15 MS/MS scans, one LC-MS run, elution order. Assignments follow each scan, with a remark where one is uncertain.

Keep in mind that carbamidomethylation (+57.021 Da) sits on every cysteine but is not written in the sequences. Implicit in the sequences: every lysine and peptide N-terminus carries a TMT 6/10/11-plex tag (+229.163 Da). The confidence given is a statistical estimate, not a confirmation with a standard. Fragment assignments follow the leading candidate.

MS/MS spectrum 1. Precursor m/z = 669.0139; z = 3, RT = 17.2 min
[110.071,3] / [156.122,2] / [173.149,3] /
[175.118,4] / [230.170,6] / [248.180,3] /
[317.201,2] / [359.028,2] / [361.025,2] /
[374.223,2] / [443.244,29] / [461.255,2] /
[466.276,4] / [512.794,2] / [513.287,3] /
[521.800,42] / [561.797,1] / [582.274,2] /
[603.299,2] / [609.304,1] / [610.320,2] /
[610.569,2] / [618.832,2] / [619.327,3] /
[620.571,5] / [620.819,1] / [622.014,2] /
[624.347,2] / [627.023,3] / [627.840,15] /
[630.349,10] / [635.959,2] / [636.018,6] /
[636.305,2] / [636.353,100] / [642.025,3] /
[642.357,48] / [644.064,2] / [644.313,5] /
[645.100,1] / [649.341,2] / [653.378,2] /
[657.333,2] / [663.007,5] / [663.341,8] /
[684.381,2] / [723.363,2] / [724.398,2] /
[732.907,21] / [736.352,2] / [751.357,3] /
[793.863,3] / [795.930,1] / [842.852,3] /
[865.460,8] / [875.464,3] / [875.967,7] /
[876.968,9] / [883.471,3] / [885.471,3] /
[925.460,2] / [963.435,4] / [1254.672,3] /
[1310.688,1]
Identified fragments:
ion	m/z
imm. H	110.071
y1	175.118
tag ion	230.170
b1	317.201
b2	374.223
b3-98	443.244
y7-18(2+)	512.794
y7-17(2+)	513.287
y7(2+)	521.800
y9-18(2+)	618.832
y9-17(2+)	619.327
y9(2+)	627.840
prec-98(3+)	636.353
b5-98	653.378
prec-18(3+)	663.007
prec-17(3+)	663.341
y10(2+)	684.381
a5	723.363
y11-17(2+)	724.398
y11(2+)	732.907
b5	751.357
y13-98(2+)	795.930
b7-98	865.460
b7	963.435
y9	1254.672
Sequence: SGS[+79.9663]PLPN[+0.9840]GSHQTKR
Match probability: 50%

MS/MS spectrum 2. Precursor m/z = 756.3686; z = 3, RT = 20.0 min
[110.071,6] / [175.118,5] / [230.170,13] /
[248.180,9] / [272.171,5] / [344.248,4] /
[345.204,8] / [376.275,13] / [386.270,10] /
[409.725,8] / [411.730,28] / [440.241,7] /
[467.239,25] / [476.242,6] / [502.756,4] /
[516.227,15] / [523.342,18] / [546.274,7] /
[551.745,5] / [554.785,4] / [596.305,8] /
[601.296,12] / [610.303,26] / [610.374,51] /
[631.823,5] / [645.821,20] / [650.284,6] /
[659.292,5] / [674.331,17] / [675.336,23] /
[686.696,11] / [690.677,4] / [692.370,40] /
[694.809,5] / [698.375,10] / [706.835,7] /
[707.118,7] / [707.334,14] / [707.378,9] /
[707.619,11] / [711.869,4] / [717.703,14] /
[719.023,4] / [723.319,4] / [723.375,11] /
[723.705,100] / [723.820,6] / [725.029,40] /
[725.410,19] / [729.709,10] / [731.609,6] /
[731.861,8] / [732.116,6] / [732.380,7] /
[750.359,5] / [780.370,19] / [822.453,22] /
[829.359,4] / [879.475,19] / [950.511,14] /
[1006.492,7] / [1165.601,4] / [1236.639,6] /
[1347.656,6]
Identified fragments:
ion	m/z
imm. H	110.071
tag ion	230.170
b4-98(2+)	345.204
y1	376.275
b1	386.270
b5-98(2+)	409.725
y5(2+)	411.730
y6(2+)	440.241
b6-98(2+)	467.239
b7-98(2+)	502.756
b6(2+)	516.227
y2	523.342
b8-98(2+)	546.274
b7(2+)	551.745
b9-98(2+)	610.303
y3	610.374
b10-98(2+)	645.821
b9-18(2+)	650.284
b9(2+)	659.292
b11-98(2+)	674.331
b10(2+)	694.809
b11(2+)	723.319
prec-98(3+)	723.705
b11(2+) iso1	723.820
prec-18(3+)	750.359
b13-98(2+)	780.370
y5	822.453
b13(2+)	829.359
y6	879.475
y7	950.511
y9	1165.601
y10	1236.639
b11-98	1347.656
Sequence: RHPS[+79.9663]EDASQAGPN[+0.9840]SFK
Match probability: 90%
Precursor mass error: +2.4 ppm | Cleavages seen: 9 of 15

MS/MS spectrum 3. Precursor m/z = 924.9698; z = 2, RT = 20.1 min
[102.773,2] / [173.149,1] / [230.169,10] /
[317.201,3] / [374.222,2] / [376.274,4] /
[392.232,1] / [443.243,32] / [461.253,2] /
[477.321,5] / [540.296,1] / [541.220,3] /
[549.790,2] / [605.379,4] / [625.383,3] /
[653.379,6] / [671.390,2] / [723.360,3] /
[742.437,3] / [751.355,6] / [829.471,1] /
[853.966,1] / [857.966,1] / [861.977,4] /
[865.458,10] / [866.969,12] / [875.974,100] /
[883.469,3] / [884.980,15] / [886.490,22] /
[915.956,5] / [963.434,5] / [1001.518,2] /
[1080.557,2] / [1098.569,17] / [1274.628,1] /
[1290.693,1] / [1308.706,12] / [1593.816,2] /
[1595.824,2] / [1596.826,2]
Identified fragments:
ion	m/z
tag ion	230.169
b1	317.201
b2	374.222
y1	376.274
b3-98	443.243
y2	477.321
b4-98	540.296
b3	541.220
y8(2+)	549.790
y3	605.379
b5-98	653.379
a5	723.360
y4	742.437
b5	751.355
y5	829.471
b7-98	865.458
prec-98(2+)	875.974
y6	886.490
prec-18(2+)	915.956
b7	963.434
y7	1001.518
y8-18	1080.557
y8	1098.569
b11-98	1274.628
y10-18	1290.693
y10	1308.706
Sequence: SGS[+79.9663]PLPN[+0.9840]GSHQTK
Match probability: 90%
Precursor mass error: +3.6 ppm | Cleavages seen: 11 of 12

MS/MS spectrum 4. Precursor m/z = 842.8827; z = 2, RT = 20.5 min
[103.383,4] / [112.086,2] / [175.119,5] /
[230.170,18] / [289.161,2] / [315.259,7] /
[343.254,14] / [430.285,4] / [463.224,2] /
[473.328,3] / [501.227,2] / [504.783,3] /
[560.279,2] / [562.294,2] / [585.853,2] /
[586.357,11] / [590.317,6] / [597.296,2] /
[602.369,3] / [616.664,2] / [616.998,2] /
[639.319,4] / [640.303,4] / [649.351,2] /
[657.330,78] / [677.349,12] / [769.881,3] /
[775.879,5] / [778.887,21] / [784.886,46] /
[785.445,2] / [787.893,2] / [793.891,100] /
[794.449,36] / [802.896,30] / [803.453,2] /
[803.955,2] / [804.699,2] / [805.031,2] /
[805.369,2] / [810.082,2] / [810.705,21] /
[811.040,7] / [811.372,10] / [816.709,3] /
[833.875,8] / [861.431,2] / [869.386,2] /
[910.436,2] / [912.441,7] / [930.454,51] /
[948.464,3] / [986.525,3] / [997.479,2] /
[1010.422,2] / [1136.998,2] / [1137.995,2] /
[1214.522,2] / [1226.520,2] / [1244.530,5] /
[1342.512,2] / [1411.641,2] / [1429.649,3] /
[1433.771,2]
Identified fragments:
ion	m/z
imm. R-17	112.086
y1	175.119
tag ion	230.170
y3	289.161
a1	315.259
b1	343.254
b2	430.285
y5	463.224
y6	560.279
b3	590.317
y7-18	639.319
y7-17	640.303
a4	649.351
y7	657.330
b4	677.349
prec-98(2+)	793.891
prec-18(2+)	833.875
b6	861.431
y10-98	910.436
b7-98	930.454
y11-98	997.479
b7-18	1010.422
y13-98	1244.530
y13	1342.512
Sequence: ISCSPSS[+79.9663]PPSSGGR
Match probability: 98%
Precursor mass error: +1.1 ppm | Cleavages seen: 10 of 13

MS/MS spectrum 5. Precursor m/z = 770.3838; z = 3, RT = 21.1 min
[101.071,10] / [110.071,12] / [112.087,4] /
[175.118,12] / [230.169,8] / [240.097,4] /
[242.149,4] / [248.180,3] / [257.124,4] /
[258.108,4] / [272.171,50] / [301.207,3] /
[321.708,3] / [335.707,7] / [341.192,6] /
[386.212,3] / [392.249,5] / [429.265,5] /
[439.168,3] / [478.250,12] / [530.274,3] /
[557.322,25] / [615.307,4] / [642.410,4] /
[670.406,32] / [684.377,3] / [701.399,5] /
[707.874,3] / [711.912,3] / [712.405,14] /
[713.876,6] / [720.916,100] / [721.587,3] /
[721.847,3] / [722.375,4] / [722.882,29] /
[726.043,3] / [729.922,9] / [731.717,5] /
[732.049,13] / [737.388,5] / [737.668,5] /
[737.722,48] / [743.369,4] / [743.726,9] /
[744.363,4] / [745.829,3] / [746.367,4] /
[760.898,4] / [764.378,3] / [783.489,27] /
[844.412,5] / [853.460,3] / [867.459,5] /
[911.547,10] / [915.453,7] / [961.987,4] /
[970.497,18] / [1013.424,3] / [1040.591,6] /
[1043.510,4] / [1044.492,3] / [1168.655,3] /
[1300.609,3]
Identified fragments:
ion	m/z
imm. Q	101.071
imm. H	110.071
imm. R-17	112.087
y1	175.118
tag ion	230.169
int. QI	242.149
int. QQ	257.124
int. QQ[+0.9840]	258.108
y2	272.171
b1	301.207
y3-98	341.192
b2	429.265
y3	439.168
y4-98	478.250
b3	557.322
y5-98	615.307
a4	642.410
b4	670.406
prec-98(3+)	737.722
y6-98	743.369
prec-18(3+)	764.378
b5	783.489
y7-98	844.412
b13(2+)	867.459
b6	911.547
y8-98	915.453
b15-98(2+)	970.497
y8	1013.424
b7	1040.591
y9-98	1043.510
b8	1168.655
y11-98	1300.609
Sequence: AQQIIQQ[+0.9840]QQATQHHS[+79.9663]PR
Match probability: 85%
Precursor mass error: +0.8 ppm | Cleavages seen: 13 of 16

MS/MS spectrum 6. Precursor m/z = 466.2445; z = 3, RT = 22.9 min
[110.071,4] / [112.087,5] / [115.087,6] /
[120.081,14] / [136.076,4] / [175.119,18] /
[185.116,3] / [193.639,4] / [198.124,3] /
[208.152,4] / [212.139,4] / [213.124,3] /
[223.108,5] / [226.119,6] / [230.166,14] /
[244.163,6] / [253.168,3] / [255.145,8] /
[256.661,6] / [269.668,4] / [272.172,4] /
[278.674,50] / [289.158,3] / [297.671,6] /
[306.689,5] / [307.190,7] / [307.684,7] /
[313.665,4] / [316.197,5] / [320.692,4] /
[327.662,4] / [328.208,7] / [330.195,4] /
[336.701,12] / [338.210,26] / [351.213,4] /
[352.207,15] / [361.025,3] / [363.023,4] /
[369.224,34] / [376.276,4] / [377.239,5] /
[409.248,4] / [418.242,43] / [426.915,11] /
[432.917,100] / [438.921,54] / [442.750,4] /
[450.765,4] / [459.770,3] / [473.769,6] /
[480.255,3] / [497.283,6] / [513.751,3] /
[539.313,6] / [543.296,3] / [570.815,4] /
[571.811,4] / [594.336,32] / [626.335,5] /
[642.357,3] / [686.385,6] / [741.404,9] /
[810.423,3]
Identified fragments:
ion	m/z
imm. R-17	112.087
imm. F	120.081
y1	175.119
y3(2+)	185.116
b1(2+)	193.639
int. PQ-28	198.124
int. PQ	226.119
b2(2+)	244.163
y2-17	255.145
y2	272.172
b3-98(2+)	278.674
y5-17(2+)	289.158
y5(2+)	297.671
b3(2+)	327.662
y3-18	351.213
b4-98(2+)	352.207
y3	369.224
prec-98(3+)	432.917
y4-17	480.255
y4	497.283
b6(2+)	513.751
y5	594.336
y6	741.404
y7-98	810.423
Sequence: RTS[+79.9663]FPQPPR at M+2
Match probability: 95%
Cleavages seen: 8 of 8

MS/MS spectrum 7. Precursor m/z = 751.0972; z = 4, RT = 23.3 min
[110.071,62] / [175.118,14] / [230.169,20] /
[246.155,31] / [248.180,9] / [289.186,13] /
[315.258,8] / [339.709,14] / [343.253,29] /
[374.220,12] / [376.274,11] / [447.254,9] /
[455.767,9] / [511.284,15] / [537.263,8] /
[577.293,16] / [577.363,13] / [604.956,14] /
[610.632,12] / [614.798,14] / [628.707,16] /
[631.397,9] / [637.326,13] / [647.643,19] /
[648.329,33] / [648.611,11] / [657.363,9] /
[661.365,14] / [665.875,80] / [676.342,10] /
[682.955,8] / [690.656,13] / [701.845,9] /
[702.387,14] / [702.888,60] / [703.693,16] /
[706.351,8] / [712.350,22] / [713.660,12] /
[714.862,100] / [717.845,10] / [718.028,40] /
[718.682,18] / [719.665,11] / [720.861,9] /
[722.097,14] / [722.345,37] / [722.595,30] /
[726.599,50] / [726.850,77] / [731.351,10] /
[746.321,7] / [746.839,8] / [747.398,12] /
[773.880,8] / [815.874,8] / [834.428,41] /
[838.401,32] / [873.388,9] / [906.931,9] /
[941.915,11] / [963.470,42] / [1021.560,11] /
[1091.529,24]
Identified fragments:
ion	m/z
imm. H	110.071
y1	175.118
tag ion	230.169
y2	246.155
b3(2+)	289.186
a1	315.258
b4(2+)	339.709
b1	343.253
b5-18(2+)	374.220
b7(2+)	447.254
b8(2+)	511.284
y10-18(2+)	537.263
y5	577.293
b3	577.363
y11(2+)	614.798
b10(2+)	637.326
y6	648.329
prec-98(4+)	726.599
prec-98(4+) iso1	726.850
prec-17(4+)	746.839
y7	747.398
b13-98(2+)	773.880
y15-98(2+)	815.874
y8	834.428
b14-98(2+)	838.401
y16-98(2+)	873.388
b15-98(2+)	906.931
y17-98(2+)	941.915
y9	963.470
b8	1021.560
y10	1091.529
Sequence: LPHTSAGQHN[+0.9840]GS[+79.9663]FEHQESVATTEAR
Match probability: 90%
Precursor mass error: +1.0 ppm | Cleavages seen: 15 of 24

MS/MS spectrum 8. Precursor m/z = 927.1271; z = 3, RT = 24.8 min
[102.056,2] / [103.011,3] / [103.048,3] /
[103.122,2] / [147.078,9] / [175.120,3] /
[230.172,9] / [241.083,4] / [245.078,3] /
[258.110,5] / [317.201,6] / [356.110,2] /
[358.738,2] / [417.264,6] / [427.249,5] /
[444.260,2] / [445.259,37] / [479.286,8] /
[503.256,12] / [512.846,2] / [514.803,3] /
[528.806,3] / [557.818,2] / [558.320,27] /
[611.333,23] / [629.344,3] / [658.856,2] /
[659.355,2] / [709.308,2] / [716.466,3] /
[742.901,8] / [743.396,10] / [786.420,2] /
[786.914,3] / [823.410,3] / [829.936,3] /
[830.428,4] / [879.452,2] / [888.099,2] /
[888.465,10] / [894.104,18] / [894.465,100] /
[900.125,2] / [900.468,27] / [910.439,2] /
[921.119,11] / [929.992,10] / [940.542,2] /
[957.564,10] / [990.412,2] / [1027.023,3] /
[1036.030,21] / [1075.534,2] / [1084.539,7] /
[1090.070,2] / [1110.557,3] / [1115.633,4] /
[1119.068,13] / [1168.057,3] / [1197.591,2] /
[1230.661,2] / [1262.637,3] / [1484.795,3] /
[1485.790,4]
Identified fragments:
ion	m/z
y1	175.120
b1	317.201
a2	417.264
b2-18	427.249
b2	445.259
y7(2+)	479.286
y5	503.256
y8(2+)	514.803
y9(2+)	558.320
b4-98	611.333
y11(2+)	658.856
y11(2+) iso1	659.355
b4	709.308
y13(2+)	742.901
y13(2+) iso1	743.396
y14(2+)	786.420
b6-98	823.410
y15(2+)	829.936
prec-98(3+)	894.465
b7-98	910.439
prec-18(3+)	921.119
y17(2+)	929.992
y7-17	940.542
y7	957.564
b7-18	990.412
y19-18(2+)	1027.023
y19(2+)	1036.030
b18-98(2+)	1090.070
b9-98	1110.557
y9	1115.633
y21-98(2+)	1119.068
y21(2+)	1168.057
b10-98	1197.591
y13	1484.795
y13 iso1	1485.790
Sequence: SQPS[+79.9663]PN[+0.9840]SISSPASNSAPKPSSGR
Match probability: 90%
Precursor mass error: +0.1 ppm | Cleavages seen: 13 of 22

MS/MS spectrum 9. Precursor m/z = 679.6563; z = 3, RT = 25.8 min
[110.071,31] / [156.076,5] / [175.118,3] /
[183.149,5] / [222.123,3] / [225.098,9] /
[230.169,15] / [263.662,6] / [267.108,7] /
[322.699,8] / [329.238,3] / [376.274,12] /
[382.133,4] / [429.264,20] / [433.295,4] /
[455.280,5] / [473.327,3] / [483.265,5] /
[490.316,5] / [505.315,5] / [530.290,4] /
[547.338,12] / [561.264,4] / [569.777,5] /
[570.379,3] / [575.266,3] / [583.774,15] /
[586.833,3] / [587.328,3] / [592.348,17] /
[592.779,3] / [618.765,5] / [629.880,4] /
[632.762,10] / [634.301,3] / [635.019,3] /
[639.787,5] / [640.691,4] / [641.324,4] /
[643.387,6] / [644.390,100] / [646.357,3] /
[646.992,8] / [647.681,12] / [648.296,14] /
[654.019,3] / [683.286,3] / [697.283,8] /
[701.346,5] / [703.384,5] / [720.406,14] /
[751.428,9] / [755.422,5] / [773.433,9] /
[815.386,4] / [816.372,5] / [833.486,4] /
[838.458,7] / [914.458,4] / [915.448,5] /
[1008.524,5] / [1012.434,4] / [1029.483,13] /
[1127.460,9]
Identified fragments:
ion	m/z
imm. H	110.071
tag ion	230.169
int. HE	267.108
y5(2+)	322.699
b1	329.238
y1	376.274
int. N[+0.9840]HE	382.133
y2	433.295
b3-98	455.280
y3	490.316
y4	547.338
b9-98(2+)	583.774
b9(2+)	632.762
y5	644.390
prec-98(3+)	646.992
b10-98(2+)	648.296
b10(2+)	697.283
b5-98	701.346
y6-18	755.422
y6	773.433
b6-98	815.386
b7-98	914.458
b7	1012.434
b8-98	1029.483
b8	1127.460
Sequence: VGS[+79.9663]MDNVN[+0.9840]HEPGGGK
Match probability: 75%
Could also be: VGS[+79.9663]MDN[+0.9840]VNHEPGGGK [15%]

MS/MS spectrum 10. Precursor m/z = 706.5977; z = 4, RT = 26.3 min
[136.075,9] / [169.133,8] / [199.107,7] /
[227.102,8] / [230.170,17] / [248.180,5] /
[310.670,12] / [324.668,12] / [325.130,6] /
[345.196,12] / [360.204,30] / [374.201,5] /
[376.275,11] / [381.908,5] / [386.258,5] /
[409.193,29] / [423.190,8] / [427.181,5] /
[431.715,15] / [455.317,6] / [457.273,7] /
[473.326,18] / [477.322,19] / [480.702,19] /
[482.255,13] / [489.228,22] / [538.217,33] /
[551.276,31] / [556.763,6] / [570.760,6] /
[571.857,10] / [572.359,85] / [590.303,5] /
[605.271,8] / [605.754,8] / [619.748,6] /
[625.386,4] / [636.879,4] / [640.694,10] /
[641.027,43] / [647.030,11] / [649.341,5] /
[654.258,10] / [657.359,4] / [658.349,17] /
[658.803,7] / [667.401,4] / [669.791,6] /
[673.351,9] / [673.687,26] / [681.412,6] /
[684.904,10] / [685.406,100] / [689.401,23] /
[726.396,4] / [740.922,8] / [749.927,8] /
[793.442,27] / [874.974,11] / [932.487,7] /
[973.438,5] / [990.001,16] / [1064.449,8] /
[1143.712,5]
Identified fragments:
ion	m/z
imm. Y	136.075
int. EP-28	199.107
int. EP	227.102
tag ion	230.170
b4-98(2+)	324.668
b3(2+)	325.130
b1	345.196
b5-98(2+)	374.201
y1	376.275
y6(3+)	381.908
b5(2+)	423.190
int. PVDD	427.181
b6-98(2+)	431.715
int. PK	455.317
y8(3+)	457.273
y2	477.322
b6(2+)	480.702
b2	482.255
b7-98(2+)	489.228
b7(2+)	538.217
b3-98	551.276
b8-98(2+)	570.760
y6(2+)	572.359
b8(2+)	619.748
y7(2+)	636.879
b9-18(2+)	654.258
int. PEPK	681.412
y8(2+)	685.406
y4	689.401
y9-18(2+)	740.922
y9(2+)	749.927
y10(2+)	793.442
y11(2+)	874.974
y12(2+)	932.487
y13(2+)	990.001
y6	1143.712
Sequence: N[+0.9840]HS[+79.9663]PVDDYSEPEPKPDTK
Match probability: 90%
Precursor mass error: -0.1 ppm | Cleavages seen: 14 of 17

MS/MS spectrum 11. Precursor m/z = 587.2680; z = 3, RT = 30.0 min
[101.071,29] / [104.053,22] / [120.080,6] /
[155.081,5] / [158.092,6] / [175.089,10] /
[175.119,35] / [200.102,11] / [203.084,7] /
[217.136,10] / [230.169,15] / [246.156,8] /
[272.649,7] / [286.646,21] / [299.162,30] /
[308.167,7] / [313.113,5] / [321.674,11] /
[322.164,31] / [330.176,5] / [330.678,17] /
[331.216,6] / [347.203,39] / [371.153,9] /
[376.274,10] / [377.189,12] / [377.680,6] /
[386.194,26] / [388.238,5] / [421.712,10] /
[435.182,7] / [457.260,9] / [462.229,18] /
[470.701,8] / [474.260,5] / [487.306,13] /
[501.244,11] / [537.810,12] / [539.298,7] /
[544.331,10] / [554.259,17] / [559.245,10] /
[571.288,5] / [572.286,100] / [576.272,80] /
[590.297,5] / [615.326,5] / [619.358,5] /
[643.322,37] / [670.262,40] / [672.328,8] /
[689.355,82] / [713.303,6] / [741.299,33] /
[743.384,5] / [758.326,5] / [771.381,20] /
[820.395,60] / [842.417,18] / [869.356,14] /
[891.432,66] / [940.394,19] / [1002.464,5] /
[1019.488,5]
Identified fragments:
ion	m/z
imm. Q	101.071
imm. M	104.053
y1-17	158.092
int. AM-28	175.089
y1	175.119
int. AQ	200.102
int. AM	203.084
tag ion	230.169
y2	246.156
y3-17	330.176
b1	331.216
y3	347.203
b2	388.238
b3-98	457.260
y4	462.229
y9-18(2+)	501.244
y5-17	559.245
b4-98	572.286
y5	576.272
b5-98	643.322
b4	670.262
y6-17	672.328
y6	689.355
a5	713.303
b5	741.299
b6-98	771.381
y7	820.395
b7-98	842.417
b6	869.356
y8	891.432
b7	940.394
y9-17	1002.464
y9	1019.488
Sequence: TGS[+79.9663]N[+0.9840]AQAMLNDTAR
Match probability: 90%
Precursor mass error: +0.6 ppm | Cleavages seen: 12 of 13

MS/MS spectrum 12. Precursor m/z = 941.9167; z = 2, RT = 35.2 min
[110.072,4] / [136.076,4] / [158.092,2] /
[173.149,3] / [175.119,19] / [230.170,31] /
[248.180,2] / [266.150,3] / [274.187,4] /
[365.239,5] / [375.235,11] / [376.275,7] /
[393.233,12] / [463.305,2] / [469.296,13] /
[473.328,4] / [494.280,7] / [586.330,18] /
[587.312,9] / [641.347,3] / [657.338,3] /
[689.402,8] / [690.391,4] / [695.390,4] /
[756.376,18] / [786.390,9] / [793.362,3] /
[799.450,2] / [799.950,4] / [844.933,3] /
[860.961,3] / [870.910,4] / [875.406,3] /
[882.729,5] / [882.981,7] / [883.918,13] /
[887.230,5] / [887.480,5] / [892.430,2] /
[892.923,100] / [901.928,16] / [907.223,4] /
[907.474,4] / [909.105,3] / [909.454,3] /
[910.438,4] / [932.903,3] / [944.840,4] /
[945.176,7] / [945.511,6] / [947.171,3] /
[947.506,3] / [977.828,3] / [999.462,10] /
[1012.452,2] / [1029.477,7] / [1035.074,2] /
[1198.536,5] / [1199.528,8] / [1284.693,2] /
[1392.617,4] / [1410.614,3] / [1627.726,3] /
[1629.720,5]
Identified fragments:
ion	m/z
imm. Y	136.076
y1-17	158.092
y1	175.119
tag ion	230.170
y2	274.187
a1	365.239
y3	375.235
b1	393.233
b2	494.280
y5	586.330
b3	641.347
b4	756.376
y7-98	786.390
prec-98(2+)	892.923
prec-18(2+)	932.903
b6	999.462
y9-98	1029.477
b8-98	1199.528
y12-98	1392.617
b10-98	1410.614
Sequence: YTFDQN[+0.9840]MS[+79.9663]PNTVR
Match probability: 75%
Could also be: YTFDQ[+0.9840]NMS[+79.9663]PNTVR [15%]

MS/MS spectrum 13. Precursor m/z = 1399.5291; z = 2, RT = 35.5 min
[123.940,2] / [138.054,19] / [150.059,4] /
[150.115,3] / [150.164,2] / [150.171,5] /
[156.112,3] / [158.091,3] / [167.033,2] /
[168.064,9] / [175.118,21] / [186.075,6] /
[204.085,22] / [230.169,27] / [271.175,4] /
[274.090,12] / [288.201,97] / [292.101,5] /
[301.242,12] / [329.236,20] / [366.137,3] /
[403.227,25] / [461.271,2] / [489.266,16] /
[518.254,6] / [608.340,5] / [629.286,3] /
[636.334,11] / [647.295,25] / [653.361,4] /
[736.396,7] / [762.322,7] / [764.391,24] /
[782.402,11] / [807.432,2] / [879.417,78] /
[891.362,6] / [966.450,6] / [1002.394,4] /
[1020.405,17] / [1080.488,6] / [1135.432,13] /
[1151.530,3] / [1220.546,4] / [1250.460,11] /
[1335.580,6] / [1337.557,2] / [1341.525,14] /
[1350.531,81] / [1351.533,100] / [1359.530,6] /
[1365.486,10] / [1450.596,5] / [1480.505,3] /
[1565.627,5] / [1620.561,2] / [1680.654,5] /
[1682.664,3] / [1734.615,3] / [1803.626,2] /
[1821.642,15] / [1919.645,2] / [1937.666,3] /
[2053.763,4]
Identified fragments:
ion	m/z
y1-17	158.091
y1	175.118
tag ion	230.169
y2-17	271.175
y2	288.201
a1	301.242
b1	329.236
y3	403.227
a2	461.271
b2	489.266
y4	518.254
a3	608.340
y5-18	629.286
b3	636.334
y5	647.295
a4	736.396
y6	762.322
b4	764.391
b5	879.417
y7	891.362
b6	966.450
y8-18	1002.394
y8	1020.405
b7	1080.488
y9	1135.432
b8	1151.530
b9-98	1220.546
y10	1250.460
b10-98	1335.580
prec-98(2+)	1350.531
y11	1365.486
b11-98	1450.596
y12	1480.505
b12-98	1565.627
y14-98	1620.561
b13-98	1680.654
y15-98	1734.615
y16-98	1821.642
b16-98	2053.763
Sequence: VCFQN[+0.9840]SNAS[+79.9663]DDDDEEDEDDLR
Match probability: 90%
Precursor mass error: +1.8 ppm | Cleavages seen: 20 of 20

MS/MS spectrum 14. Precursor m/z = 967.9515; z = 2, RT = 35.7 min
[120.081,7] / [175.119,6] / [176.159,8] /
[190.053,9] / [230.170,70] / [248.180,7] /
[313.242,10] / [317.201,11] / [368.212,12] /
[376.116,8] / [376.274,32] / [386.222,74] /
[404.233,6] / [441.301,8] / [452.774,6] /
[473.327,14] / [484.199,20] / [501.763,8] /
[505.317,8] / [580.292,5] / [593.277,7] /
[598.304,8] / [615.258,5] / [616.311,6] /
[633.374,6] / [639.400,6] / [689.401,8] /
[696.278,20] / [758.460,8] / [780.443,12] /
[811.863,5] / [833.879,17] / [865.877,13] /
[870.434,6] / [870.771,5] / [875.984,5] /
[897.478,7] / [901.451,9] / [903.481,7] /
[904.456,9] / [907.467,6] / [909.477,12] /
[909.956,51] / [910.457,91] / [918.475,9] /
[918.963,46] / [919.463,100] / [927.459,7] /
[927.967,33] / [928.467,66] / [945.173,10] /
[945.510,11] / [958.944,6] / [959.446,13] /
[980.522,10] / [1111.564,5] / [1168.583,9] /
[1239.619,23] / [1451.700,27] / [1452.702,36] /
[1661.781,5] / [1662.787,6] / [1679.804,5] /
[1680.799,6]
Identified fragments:
ion	m/z
imm. F	120.081
tag ion	230.170
b1	317.201
y1	376.274
b2-98	386.222
b2	484.199
y2	505.317
b4-98	598.304
y3	633.374
b4	696.278
y4	780.443
y5	909.477
prec-98(2+)	918.963
prec-98(2+) iso1	919.463
prec-18(2+)	958.944
prec-18(2+) iso1	959.446
y6	980.522
y7	1111.564
y8	1168.583
y9	1239.619
y11	1451.700
y11 iso1	1452.702
Sequence: SS[+79.9663]PN[+0.9840]AGMAEFQEK
Match probability: 90%
Precursor mass error: -0.7 ppm | Cleavages seen: 11 of 12

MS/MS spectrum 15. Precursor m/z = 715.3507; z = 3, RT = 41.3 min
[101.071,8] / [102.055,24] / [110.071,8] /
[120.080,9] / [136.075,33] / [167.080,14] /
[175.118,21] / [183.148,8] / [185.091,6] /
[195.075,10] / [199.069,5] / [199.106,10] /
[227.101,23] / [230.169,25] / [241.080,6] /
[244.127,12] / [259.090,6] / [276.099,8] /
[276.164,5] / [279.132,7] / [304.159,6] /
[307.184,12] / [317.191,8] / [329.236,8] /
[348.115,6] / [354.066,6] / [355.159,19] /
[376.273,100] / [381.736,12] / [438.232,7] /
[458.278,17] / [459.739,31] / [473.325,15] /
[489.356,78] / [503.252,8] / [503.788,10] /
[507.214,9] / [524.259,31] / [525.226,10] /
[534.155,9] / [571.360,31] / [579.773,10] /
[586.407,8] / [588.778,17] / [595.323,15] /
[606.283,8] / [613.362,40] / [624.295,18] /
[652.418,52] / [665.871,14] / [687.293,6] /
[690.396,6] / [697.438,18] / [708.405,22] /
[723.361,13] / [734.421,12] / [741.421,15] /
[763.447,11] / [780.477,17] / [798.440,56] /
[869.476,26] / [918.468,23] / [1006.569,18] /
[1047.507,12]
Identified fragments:
ion	m/z
imm. E	102.055
imm. Y	136.075
y1	175.118
tag ion	230.169
y2	304.159
y5(2+)	307.184
b1	329.236
b2	458.278
b3	571.360
y5	613.362
b4	734.421
y7	741.421
y8	798.440
y9	869.476
b6-98	918.468
b7-98	1047.507
Sequence: VELYS[+79.9663]DEEAGGAPLVER at M+1
Match probability: 99%
Cleavages seen: 10 of 16

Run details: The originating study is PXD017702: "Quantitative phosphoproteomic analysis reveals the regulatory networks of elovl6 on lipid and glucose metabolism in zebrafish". Sample origin: Danio rerio. Conditions of this sample: material: liver; extract: IMAC phosphopeptide enrichment; tmt mix: wild type and elovl6 knockout livers. The protease here was trypsin. Fragment spectra were generated by HCD and measured on Q Exactive Plus.